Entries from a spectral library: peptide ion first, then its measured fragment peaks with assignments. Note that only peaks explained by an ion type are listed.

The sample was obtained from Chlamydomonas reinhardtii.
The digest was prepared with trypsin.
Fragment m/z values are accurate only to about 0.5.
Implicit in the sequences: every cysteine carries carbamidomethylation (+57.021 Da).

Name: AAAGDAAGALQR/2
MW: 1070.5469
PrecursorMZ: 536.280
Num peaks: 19
303.2 163 y2
386.1 252 b5
416.3 215 y3
439.2 139 b6-H2O
457.1 288 b6
458.2 113 b6 iso1
465.3 458 y10 2+
487.3 225 y4
527.5 999 precursor-H2O 2+
544.3 668 y5
545.4 182 y5 iso1
585.2 149 b8
615.4 503 y6
656.4 155 b9
686.4 307 y7
687.5 109 y7 iso1
769.4 119 b10
801.5 127 y8
858.5 185 y9
How sure: 99%